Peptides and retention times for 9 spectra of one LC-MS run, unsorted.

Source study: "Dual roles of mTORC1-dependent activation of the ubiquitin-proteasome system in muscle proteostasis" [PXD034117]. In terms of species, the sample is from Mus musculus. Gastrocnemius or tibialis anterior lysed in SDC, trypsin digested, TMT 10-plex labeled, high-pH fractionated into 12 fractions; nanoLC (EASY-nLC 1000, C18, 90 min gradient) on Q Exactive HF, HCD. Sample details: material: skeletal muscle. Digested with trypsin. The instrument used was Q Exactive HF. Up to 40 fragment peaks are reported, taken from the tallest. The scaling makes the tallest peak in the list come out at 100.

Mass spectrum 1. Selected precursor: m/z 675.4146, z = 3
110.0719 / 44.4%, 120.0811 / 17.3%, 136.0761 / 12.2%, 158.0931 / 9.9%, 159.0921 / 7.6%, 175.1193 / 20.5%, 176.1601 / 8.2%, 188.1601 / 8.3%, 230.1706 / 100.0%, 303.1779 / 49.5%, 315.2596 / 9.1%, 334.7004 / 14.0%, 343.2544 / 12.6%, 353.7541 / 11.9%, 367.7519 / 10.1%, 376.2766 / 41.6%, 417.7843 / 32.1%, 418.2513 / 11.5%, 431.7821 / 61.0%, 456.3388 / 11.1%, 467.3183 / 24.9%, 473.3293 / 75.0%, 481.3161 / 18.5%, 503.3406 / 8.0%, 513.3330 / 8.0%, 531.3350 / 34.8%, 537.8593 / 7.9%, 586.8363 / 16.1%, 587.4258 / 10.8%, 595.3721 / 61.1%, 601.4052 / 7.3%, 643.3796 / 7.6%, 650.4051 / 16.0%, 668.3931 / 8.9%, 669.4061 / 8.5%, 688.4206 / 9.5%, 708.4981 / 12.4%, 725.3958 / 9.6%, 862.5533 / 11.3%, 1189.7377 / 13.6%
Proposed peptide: [TMT6plex]-K[TMT6plex]FQVLDFTNPK[TMT6plex]
Confidence: 99%
Assigned peaks: 376.2766 -> y1 | 473.3293 -> y2 | 688.4206 -> y4 | 418.2513 -> y5^2 | 587.4258 -> b1 | 367.7519 -> b2^2 | 862.5533 -> b3 | 431.7821 -> b3^2 | 481.3161 -> b4^2 | 537.8593 -> b5^2 | 1189.7377 -> b6 | 595.3721 -> b6^2 | 669.4061 -> precursor-H2O^3 | 120.0811 -> F immonium | 230.1706 -> whole tag
Eluted at 67.4 min

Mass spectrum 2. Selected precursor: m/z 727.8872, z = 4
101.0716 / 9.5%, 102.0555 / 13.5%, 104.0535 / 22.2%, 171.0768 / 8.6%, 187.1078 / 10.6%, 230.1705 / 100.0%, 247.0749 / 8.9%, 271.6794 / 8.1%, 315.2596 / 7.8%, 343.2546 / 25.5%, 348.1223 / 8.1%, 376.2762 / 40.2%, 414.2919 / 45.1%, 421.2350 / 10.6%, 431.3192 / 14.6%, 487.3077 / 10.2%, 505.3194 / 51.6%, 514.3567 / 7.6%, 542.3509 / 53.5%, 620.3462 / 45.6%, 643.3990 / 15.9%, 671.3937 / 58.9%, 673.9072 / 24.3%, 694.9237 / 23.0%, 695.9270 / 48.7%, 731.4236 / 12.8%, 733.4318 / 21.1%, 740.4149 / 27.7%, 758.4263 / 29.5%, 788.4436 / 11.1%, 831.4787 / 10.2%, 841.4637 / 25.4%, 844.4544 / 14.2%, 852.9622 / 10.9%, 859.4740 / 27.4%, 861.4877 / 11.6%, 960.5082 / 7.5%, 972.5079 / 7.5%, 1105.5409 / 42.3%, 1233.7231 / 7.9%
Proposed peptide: [TMT6plex]-LAQESTMDVENDK[TMT6plex]QQLDEK[TMT6plex]
Confidence: 99%
Assigned peaks: 376.2762 -> y1 | 505.3194 -> y2 | 620.3462 -> y3 | 733.4318 -> y4 | 861.4877 -> y5 | 673.9072 -> y7^2 | 731.4236 -> y8^2 | 788.4436 -> y9^2 | 852.9622 -> y10^2 | 343.2546 -> b1 | 414.2919 -> b2 | 542.3509 -> b3 | 671.3937 -> b4 | 758.4263 -> b5 | 859.4740 -> b6 | 1105.5409 -> b8 | 487.3077 -> y2-H2O | 740.4149 -> b5-H2O | 841.4637 -> b6-H2O | 972.5079 -> b7-H2O | 315.2596 -> a1 | 514.3567 -> a3 | 643.3990 -> a4 | 831.4787 -> a6 | 247.0749 -> internal MD | 348.1223 -> internal TMD | 101.0716 -> Q immonium | 102.0555 -> E immonium | 104.0535 -> M immonium | 230.1705 -> whole tag
Eluted at 51.6 min

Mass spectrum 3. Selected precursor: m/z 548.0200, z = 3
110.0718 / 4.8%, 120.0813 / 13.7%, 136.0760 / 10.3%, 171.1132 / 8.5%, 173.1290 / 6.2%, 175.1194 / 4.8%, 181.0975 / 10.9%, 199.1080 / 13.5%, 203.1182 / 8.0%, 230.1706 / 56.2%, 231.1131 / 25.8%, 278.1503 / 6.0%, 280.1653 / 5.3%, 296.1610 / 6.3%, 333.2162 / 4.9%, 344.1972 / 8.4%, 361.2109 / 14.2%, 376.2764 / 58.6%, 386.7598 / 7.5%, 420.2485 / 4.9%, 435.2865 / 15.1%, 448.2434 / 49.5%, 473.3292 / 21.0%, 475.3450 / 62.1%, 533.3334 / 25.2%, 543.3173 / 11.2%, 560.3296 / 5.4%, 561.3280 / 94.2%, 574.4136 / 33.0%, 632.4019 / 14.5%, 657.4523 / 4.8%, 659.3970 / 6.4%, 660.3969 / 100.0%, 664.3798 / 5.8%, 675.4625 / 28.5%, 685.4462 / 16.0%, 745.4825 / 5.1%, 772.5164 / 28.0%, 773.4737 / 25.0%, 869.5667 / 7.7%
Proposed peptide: [TMT6plex]-MSLVLPPTVVK[TMT6plex]
Confidence: 99%
Assigned peaks: 376.2764 -> y1 | 475.3450 -> y2 | 574.4136 -> y3 | 675.4625 -> y4 | 772.5164 -> y5 | 386.7598 -> y5^2 | 869.5667 -> y6 | 435.2865 -> y6^2 | 361.2109 -> b1 | 448.2434 -> b2 | 561.3280 -> b3 | 660.3969 -> b4 | 773.4737 -> b5 | 657.4523 -> y4-H2O | 543.3173 -> b3-H2O | 333.2162 -> a1 | 420.2485 -> a2 | 533.3334 -> a3 | 632.4019 -> a4 | 745.4825 -> a5 | 171.1132 -> internal PT-CO | 181.0975 -> internal PT-H2O | 199.1080 -> internal PT | 278.1503 -> internal PPT-H2O | 296.1610 -> internal PPT | 230.1706 -> whole tag
Eluted at 81.8 min

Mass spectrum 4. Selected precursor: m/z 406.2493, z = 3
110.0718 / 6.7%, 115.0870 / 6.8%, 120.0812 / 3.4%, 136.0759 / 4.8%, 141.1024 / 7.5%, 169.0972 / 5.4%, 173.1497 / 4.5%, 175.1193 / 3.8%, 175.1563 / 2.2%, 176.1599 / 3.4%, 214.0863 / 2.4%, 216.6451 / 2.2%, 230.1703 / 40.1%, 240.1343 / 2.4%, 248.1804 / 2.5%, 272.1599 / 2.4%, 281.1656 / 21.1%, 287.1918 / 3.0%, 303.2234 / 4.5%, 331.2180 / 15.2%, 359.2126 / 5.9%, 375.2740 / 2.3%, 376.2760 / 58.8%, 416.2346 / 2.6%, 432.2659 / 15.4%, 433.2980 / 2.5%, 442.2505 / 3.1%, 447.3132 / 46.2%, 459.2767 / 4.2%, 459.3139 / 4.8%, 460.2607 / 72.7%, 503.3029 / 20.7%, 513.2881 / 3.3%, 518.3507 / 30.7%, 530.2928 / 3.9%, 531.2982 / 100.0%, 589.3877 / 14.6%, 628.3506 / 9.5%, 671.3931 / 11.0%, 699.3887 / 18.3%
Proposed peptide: [TMT6plex]-TEAPAAAK[TMT6plex]
Confidence: 99%
Assigned peaks: 376.2760 -> y1 | 447.3132 -> y2 | 518.3507 -> y3 | 589.3877 -> y4 | 331.2180 -> b1 | 460.2607 -> b2 | 531.2982 -> b3 | 628.3506 -> b4 | 699.3887 -> b5 | 442.2505 -> b2-H2O | 513.2881 -> b3-H2O | 303.2234 -> a1 | 432.2659 -> a2 | 503.3029 -> a3 | 671.3931 -> a5 | 141.1024 -> internal AP-CO | 169.0972 -> internal AP | 240.1343 -> internal APA | 230.1703 -> whole tag
Eluted at 26.2 min

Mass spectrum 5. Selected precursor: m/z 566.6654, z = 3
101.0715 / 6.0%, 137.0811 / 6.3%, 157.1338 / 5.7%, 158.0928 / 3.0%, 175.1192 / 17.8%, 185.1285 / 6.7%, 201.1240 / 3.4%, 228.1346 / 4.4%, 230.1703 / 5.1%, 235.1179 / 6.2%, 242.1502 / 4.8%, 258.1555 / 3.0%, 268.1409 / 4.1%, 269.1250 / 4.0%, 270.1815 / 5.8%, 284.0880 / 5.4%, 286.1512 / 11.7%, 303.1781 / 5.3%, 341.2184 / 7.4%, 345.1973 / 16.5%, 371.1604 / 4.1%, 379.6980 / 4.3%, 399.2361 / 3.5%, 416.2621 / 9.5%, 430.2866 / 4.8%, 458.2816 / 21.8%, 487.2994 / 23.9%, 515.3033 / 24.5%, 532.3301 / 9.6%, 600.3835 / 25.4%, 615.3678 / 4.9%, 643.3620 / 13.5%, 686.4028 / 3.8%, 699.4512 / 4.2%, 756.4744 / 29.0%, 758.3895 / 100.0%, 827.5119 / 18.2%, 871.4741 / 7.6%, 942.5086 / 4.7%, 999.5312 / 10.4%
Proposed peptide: [TMT6plex]-DLGQDLAGVIAIQR
Confidence: 99%
Assigned peaks: 175.1192 -> y1 | 303.1781 -> y2 | 416.2621 -> y3 | 487.2994 -> y4 | 600.3835 -> y5 | 699.4512 -> y6 | 756.4744 -> y7 | 827.5119 -> y8 | 345.1973 -> b1 | 458.2816 -> b2 | 515.3033 -> b3 | 643.3620 -> b4 | 758.3895 -> b5 | 871.4741 -> b6 | 942.5086 -> b7 | 999.5312 -> b8 | 158.0928 -> y1-NH3 | 286.1512 -> y2-NH3 | 399.2361 -> y3-NH3 | 430.2866 -> a2 | 615.3678 -> a4 | 157.1338 -> internal LA-CO | 185.1285 -> internal LA | 228.1346 -> internal AGV | 242.1502 -> internal IQ | 270.1815 -> internal GVI | 341.2184 -> internal LAGV | 101.0715 -> Q immonium | 230.1703 -> whole tag
Eluted at 77.3 min

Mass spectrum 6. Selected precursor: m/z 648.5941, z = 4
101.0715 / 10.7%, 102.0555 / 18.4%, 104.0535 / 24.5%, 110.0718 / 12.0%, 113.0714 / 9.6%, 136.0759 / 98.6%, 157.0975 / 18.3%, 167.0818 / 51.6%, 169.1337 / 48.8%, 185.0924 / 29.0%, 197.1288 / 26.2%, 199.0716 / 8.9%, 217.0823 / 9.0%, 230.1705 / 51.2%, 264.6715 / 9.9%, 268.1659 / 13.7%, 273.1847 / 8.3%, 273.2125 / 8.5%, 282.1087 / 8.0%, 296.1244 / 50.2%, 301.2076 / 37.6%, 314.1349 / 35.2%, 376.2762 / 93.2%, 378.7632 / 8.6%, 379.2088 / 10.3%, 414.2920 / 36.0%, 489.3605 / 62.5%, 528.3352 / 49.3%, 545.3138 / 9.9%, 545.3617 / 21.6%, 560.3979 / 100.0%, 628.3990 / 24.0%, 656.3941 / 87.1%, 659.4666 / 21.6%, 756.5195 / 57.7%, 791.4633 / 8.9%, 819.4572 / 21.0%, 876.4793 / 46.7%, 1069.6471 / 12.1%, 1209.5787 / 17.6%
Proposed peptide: [TMT6plex]-ALNQYGMSDPSEPSEPVALK[TMT6plex]
Confidence: 99%
Assigned peaks: 376.2762 -> y1 | 489.3605 -> y2 | 560.3979 -> y3 | 659.4666 -> y4 | 756.5195 -> y5 | 378.7632 -> y5^2 | 1069.6471 -> y8 | 301.2076 -> b1 | 414.2920 -> b2 | 528.3352 -> b3 | 656.3941 -> b4 | 819.4572 -> b5 | 876.4793 -> b6 | 1209.5787 -> b9 | 273.2125 -> a1 | 628.3990 -> a4 | 791.4633 -> a5 | 157.0975 -> internal PS-CO | 167.0818 -> internal PS-H2O | 169.1337 -> internal PV-CO | 185.0924 -> internal PS | 197.1288 -> internal PV | 199.0716 -> internal SE-H2O | 217.0823 -> internal SE | 268.1659 -> internal PVA | 296.1244 -> internal PSE-H2O | 314.1349 -> internal PSE | 101.0715 -> Q immonium | 102.0555 -> E immonium | 104.0535 -> M immonium | 136.0759 -> Y immonium | 230.1705 -> whole tag
Eluted at 61.7 min

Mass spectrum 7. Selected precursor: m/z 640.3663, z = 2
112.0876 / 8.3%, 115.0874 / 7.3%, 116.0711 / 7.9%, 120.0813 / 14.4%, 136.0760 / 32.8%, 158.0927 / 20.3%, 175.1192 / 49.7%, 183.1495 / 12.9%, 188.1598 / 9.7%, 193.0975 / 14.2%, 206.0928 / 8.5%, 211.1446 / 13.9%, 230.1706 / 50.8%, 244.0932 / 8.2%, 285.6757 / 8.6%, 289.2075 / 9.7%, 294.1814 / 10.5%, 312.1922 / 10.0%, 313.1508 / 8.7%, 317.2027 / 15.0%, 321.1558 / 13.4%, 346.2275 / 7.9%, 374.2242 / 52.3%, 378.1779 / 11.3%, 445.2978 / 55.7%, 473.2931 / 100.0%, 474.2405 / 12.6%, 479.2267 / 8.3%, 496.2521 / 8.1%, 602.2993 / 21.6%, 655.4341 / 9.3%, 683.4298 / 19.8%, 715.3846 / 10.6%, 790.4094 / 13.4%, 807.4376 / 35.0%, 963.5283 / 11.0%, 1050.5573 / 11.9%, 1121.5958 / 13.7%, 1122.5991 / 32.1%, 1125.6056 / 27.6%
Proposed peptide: [TMT6plex]-SGVPLTTGYR
Confidence: 99%
Assigned peaks: 175.1192 -> y1 | 496.2521 -> y4 | 807.4376 -> y7 | 963.5283 -> y9 | 317.2027 -> b1 | 374.2242 -> b2 | 473.2931 -> b3 | 683.4298 -> b5 | 158.0927 -> y1-NH3 | 321.1558 -> y2-NH3 | 378.1779 -> y3-NH3 | 479.2267 -> y4-NH3 | 790.4094 -> y7-NH3 | 289.2075 -> a1 | 346.2275 -> a2 | 445.2978 -> a3 | 655.4341 -> a5 | 183.1495 -> internal PL-CO | 211.1446 -> internal PL | 294.1814 -> internal PLT-H2O | 312.1922 -> internal PLT | 112.0876 -> R-NH3 immonium | 136.0760 -> Y immonium | 230.1706 -> whole tag
Eluted at 36.1 min

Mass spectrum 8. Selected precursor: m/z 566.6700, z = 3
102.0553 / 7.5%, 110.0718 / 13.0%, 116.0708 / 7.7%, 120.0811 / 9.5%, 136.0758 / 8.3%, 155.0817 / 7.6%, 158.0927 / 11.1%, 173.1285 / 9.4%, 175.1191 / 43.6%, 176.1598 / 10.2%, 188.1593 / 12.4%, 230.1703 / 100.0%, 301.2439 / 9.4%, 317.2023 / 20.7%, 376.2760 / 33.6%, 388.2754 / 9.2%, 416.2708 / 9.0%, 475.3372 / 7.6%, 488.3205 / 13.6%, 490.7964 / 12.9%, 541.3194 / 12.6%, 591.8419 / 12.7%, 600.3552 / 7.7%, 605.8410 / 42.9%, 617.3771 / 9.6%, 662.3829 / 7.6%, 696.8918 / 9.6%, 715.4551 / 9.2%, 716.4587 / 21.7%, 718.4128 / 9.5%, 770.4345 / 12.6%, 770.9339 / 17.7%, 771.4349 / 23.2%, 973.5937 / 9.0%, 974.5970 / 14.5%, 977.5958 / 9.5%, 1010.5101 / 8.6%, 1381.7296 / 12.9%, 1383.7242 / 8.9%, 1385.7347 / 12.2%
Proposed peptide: [TMT6plex]-TK[TMT6plex]YETELSLR
Confidence: 99%
Assigned peaks: 175.1191 -> y1 | 488.3205 -> y4 | 718.4128 -> y6 | 1010.5101 -> y8 | 490.7964 -> b4^2 | 541.3194 -> b5^2 | 605.8410 -> b6^2 | 662.3829 -> b7^2 | 158.0927 -> y1-NH3 | 696.8918 -> b8-H2O^2 | 102.0553 -> E immonium | 136.0758 -> Y immonium | 230.1703 -> whole tag
Eluted at 46.4 min

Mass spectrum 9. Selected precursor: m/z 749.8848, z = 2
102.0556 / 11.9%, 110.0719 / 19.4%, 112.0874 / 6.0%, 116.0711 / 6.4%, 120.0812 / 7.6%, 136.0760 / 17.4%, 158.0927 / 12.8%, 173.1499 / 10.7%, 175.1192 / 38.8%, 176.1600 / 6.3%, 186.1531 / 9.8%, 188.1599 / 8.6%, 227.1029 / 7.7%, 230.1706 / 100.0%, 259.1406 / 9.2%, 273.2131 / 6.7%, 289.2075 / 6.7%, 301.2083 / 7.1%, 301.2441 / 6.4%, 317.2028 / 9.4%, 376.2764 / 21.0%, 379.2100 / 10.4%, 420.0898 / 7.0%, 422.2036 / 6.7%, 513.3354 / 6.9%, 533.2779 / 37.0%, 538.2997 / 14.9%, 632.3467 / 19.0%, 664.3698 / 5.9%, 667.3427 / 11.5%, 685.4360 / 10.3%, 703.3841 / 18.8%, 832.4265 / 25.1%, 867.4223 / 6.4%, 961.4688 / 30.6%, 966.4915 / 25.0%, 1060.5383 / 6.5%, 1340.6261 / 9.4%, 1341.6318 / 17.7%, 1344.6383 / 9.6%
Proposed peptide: [TMT6plex]-STDVAEEVYTR
Confidence: 99%
Assigned peaks: 175.1192 -> y1 | 538.2997 -> y4 | 667.3427 -> y5 | 867.4223 -> y7 | 966.4915 -> y8 | 317.2028 -> b1 | 533.2779 -> b3 | 632.3467 -> b4 | 703.3841 -> b5 | 832.4265 -> b6 | 961.4688 -> b7 | 1060.5383 -> b8 | 158.0927 -> y1-NH3 | 259.1406 -> y2-NH3 | 422.2036 -> y3-NH3 | 289.2075 -> a1 | 102.0556 -> E immonium | 112.0874 -> R-NH3 immonium | 136.0760 -> Y immonium | 230.1706 -> whole tag
Eluted at 37.9 min